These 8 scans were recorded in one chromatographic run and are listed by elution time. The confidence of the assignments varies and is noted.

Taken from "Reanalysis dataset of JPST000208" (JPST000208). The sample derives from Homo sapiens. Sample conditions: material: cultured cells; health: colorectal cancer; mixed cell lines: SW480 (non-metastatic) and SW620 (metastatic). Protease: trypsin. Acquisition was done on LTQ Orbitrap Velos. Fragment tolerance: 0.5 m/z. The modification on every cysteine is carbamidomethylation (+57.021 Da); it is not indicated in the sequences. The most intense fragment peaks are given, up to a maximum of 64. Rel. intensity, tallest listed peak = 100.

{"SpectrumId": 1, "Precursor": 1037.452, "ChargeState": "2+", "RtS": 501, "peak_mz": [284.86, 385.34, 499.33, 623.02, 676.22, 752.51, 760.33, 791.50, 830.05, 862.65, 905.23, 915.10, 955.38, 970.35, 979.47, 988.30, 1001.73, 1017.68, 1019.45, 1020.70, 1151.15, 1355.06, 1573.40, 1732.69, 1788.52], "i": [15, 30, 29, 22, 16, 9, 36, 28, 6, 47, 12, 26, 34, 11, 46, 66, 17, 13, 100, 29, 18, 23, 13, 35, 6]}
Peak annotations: no assignments
Likeliest peptide: no peptide assigned

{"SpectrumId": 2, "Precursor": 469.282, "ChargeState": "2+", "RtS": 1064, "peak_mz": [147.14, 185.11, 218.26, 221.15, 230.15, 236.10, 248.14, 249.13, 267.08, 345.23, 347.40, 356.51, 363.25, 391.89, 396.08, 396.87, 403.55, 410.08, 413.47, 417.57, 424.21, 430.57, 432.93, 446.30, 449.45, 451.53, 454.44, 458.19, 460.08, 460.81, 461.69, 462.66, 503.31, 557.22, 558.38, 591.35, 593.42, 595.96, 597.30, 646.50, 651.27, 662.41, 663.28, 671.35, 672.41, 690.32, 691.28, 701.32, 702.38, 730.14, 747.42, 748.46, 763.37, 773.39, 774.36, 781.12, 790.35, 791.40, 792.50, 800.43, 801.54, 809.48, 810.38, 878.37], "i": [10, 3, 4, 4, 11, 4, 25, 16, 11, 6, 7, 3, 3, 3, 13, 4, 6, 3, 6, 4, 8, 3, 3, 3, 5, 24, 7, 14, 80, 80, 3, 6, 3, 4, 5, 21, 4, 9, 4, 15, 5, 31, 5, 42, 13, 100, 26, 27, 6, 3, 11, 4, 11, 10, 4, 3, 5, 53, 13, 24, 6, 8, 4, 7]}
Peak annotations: no assignments
Likeliest peptide: no confident match

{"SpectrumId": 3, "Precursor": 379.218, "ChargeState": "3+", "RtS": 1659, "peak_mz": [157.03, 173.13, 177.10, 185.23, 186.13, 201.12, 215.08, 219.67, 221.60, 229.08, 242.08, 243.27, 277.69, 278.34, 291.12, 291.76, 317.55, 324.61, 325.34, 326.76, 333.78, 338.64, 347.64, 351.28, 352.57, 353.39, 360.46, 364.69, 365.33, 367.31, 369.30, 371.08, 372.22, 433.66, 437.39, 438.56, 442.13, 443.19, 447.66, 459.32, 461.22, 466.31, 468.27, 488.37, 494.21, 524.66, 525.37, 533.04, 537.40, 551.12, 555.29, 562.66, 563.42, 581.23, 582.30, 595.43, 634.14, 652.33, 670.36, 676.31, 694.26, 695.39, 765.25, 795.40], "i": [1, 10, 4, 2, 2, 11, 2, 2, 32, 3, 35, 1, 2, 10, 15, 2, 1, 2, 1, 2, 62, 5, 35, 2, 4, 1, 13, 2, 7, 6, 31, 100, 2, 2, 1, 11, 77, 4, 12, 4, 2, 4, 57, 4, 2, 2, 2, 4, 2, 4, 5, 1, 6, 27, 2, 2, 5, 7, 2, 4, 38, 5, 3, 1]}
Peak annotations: no assignments
Likeliest peptide: unknown

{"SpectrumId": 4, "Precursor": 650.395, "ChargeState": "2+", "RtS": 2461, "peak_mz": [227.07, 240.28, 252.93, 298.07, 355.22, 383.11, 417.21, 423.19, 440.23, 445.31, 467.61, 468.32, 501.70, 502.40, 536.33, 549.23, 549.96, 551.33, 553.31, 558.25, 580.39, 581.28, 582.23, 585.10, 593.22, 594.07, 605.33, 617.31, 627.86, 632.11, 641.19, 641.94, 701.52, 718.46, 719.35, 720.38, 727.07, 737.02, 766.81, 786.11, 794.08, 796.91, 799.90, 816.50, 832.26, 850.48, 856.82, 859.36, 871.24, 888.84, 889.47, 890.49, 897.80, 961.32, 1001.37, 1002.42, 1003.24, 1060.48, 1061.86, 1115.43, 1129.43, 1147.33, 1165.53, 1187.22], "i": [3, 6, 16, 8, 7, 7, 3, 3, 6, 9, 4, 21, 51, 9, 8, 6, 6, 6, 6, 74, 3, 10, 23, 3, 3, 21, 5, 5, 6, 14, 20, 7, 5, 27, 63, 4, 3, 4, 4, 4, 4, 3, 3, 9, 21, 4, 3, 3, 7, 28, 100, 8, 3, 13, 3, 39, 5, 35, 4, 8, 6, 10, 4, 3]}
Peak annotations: no assignments
Likeliest peptide: none found

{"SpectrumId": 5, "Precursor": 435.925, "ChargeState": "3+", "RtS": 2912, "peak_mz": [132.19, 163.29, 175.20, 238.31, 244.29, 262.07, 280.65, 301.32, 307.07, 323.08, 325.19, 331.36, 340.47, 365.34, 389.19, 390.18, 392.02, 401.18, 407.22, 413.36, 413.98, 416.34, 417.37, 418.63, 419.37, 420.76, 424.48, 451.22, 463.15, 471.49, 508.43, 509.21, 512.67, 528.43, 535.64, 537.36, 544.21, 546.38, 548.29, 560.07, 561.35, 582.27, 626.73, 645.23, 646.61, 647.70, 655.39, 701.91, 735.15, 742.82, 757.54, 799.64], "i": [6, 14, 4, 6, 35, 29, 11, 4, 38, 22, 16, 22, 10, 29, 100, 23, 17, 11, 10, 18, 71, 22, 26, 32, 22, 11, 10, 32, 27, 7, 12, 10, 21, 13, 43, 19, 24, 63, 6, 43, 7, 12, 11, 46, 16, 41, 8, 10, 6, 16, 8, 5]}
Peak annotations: no assignments
Likeliest peptide: no confident match

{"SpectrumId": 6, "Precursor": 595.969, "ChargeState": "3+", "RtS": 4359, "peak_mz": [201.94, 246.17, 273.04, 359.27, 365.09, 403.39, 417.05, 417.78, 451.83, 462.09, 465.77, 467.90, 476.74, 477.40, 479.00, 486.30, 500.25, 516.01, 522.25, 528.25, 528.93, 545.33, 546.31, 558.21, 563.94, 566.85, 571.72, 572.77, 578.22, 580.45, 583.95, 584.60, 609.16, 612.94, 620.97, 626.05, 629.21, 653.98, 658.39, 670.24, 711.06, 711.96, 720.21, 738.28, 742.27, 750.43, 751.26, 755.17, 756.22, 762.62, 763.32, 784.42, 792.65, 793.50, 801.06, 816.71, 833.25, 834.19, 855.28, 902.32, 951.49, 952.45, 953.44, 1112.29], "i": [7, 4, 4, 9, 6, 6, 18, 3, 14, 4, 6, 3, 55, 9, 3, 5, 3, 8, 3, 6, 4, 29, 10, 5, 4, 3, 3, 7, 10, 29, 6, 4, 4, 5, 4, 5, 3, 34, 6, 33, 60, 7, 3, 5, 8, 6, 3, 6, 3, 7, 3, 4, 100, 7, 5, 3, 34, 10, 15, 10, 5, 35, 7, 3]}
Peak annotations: no assignments
Likeliest peptide: no confident match

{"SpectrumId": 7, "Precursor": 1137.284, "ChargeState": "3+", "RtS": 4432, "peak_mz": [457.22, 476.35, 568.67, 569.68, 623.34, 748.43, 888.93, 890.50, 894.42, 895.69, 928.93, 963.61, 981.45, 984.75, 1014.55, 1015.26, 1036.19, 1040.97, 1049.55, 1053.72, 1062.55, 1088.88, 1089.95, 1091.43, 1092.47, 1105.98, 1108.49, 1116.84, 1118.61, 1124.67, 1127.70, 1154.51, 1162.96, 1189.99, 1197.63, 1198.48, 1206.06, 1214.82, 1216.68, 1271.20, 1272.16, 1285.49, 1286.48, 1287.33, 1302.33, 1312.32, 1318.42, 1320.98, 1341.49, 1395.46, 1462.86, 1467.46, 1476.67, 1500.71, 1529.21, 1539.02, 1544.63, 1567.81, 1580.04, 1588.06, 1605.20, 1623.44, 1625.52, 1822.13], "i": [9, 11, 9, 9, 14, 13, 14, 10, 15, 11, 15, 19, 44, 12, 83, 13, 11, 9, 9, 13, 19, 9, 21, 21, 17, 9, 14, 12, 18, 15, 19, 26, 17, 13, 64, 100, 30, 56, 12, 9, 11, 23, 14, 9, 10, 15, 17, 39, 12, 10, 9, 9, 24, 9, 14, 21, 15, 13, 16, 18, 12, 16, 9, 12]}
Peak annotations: no assignments
Likeliest peptide: no peptide assigned

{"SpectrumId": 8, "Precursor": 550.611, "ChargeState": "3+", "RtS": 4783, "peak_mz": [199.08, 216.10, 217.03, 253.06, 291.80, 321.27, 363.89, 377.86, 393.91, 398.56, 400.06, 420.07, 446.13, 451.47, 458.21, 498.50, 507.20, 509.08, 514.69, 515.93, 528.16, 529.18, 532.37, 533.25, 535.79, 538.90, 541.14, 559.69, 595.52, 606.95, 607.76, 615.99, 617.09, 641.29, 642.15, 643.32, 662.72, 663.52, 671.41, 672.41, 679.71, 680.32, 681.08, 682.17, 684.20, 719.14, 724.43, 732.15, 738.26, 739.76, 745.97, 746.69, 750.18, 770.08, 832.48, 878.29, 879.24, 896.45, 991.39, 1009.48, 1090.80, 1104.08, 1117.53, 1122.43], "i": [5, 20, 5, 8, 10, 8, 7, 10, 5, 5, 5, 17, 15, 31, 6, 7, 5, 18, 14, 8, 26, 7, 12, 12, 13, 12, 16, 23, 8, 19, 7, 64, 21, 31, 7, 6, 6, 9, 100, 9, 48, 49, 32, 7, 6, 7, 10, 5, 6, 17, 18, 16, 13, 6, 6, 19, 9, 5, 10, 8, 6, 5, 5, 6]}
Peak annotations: no assignments
Likeliest peptide: none found